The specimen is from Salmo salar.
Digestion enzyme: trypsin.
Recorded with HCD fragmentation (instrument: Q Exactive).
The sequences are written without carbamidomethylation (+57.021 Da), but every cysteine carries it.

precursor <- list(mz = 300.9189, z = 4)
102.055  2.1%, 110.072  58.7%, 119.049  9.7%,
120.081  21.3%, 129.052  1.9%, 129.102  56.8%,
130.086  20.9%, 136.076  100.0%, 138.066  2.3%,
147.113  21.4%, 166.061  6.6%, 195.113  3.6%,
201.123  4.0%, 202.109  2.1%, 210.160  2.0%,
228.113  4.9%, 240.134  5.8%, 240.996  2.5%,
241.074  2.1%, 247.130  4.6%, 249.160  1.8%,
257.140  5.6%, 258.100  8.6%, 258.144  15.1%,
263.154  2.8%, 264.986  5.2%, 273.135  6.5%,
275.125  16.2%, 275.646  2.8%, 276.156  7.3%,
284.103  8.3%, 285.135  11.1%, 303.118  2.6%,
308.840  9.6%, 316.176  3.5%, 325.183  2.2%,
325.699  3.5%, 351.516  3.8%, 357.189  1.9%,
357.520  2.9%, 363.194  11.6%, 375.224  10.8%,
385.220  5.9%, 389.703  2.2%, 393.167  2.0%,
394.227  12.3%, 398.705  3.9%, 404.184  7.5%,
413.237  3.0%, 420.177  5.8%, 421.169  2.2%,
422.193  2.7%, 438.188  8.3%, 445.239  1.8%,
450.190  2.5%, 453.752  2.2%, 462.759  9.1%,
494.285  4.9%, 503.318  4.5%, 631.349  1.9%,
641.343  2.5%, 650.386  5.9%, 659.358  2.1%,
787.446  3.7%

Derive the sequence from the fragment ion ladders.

A precursor at m/z 300.9189 with charge 4+ means a neutral mass of 1199.646 Da.

y ions: C-terminus first, starting mass water plus a proton (19.018):
y1 147.113: +128.095 = K
y2 276.156: +129.043 = E
y3 375.224: +99.068 = V
y4 503.318: +128.094 = K
y5 650.386: +147.068 = F
y6 787.446: +137.060 = H
Subtract the last y ion from the whole peptide (MH+): 413.21 = a stretch of undetermined residues

That gives {413.21}HFKVEK; these steps do not settle the rest.

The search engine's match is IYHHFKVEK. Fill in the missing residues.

IYH weighs 413.206, for the gap of 413.21.
Total: 1199.645 Da calculated, 1199.646 Da from the precursor.

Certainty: 99%
Peak annotations:
| m/z | ion |
|---|---|
| 102.055 | E immonium |
| 110.072 | H immonium |
| 120.081 | F immonium |
| 129.102 | y1-H2O |
| 130.086 | y1-NH3 |
| 136.076 | Y immonium |
| 147.113 | y1 |
| 247.130 | int(HH-CO) |
| 249.160 | a2 |
| 257.140 | int(HF-CO) |
| 258.144 | y2-H2O |
| 263.154 | y6+++ |
| 275.125 | int(HH) |
| 276.156 | y2 |
| 285.135 | int(HF) |
| 308.840 | y7+++ |
| 325.699 | y5++ |
| 363.194 | y8+++ |
| 375.224 | y3 |
| 385.220 | y6-H2O++ |
| 394.227 | y6++ |
| 422.193 | int(HHF) |
| 438.188 | int(YHH) |
| 453.752 | y7-H2O++ |
| 462.759 | y7++ |
| 503.318 | y4 |
| 650.386 | y5 |
| 787.446 | y6 |